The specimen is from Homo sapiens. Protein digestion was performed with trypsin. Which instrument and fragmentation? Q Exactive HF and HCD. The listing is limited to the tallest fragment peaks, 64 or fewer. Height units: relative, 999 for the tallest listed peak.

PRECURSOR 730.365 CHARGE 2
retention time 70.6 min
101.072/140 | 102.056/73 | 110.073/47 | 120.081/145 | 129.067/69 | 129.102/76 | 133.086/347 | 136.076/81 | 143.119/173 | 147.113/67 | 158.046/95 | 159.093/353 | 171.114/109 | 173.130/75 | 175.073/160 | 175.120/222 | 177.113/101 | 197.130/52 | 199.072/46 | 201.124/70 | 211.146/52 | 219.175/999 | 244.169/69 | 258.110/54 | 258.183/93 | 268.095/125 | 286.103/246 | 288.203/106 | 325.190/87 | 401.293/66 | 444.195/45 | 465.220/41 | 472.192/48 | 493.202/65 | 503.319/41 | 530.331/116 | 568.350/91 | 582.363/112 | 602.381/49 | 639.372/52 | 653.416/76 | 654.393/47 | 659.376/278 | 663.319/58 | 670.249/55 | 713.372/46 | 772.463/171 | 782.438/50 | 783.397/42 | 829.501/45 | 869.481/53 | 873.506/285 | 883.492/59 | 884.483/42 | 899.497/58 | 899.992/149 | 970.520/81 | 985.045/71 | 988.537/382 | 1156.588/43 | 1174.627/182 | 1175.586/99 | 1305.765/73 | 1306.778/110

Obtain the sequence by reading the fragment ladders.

The precursor sits at m/z 730.365 with charge 2+, so the neutral mass is 1458.715 Da.

y ladder as read from the C-terminus, with water plus a proton (19.018) as the base:
y1 175.120: +156.102 = R
y2 288.203: +113.083 = L/I
y3 401.293: +113.090 = L/I
y4 530.331: +129.038 = E
y5 659.376: +129.045 = E
y6 772.463: +113.087 = L/I
y7 873.506: +101.043 = T
y8 988.537: +115.031 = D
y9 1174.627: +186.090 = W
Step from the final y ion to the whole peptide (MH+): 285.10 = a gap, not read here

From a start of one proton (1.007), the b ions read from the N-terminal end:
b1 158.046: +157.039 = E with the terminal +27.99
b2 286.103: +128.057 = Q
b3 472.192: +186.089 = W

Result: [Formyl]-EQWDTIEELIR, 1458.699 Da (calculated). Telling L from I takes more than these masses.

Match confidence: 0.85
Fragment ions: 175.120 [y1], 288.203 [y2], 401.293 [y3], 530.331 [y4], 659.376 [y5], 772.463 [y6], 873.506 [y7], 988.537 [y8], 1174.627 [y9], 158.046 [b1], 286.103 [b2], 472.192 [b3], 970.520 [y8-H2O], 1156.588 [y9-H2O], 268.095 [b2-H2O], 670.249 [b5-H2O], 258.110 [a2], 444.195 [a3], 101.072 [Q immonium], 102.056 [E immonium], 159.093 [W immonium]